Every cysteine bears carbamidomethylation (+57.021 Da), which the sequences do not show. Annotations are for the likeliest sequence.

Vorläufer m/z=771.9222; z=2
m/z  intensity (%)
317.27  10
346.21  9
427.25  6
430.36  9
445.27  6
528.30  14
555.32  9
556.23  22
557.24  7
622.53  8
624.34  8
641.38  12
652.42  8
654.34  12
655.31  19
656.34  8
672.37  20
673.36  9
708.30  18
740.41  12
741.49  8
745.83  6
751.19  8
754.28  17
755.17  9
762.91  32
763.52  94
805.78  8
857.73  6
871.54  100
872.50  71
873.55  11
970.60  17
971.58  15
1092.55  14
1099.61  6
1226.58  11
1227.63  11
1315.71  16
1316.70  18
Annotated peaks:
317.27 y3
427.25 b4-NH3
430.36 y4
555.32 b5-H2O
556.23 b5-NH3
557.24 b5-NH3 iso1
654.34 b6-H2O
655.31 b6-NH3
656.34 b6-NH3 iso1
672.37 b6
673.36 b6 iso1
762.91 parent-H2O^2
871.54 y9
872.50 y9 iso1
970.60 y10
1099.61 y11
1226.58 b12
1315.71 y13
First choice: QVSEEVPSGTVIGKL [99%]
Bonds covered: 6 of 14
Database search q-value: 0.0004
Protein match: Protocadherin-12 (PCDH12, Q9NPG4)
Order not shown by the fragments: Q1-V2, S3-E4, P7-V11, G13-L15

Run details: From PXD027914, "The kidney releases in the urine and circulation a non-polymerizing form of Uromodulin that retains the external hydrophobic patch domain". Source organism: Homo sapiens. Sample conditions: method: Orbitrap Fusion Lumos, chymotrypsin digest, CID. Enzymatic digestion was performed using chymotrypsin. Precursor fragmentation: CID. Fragment masses are of low resolution, good to about 0.5 m/z.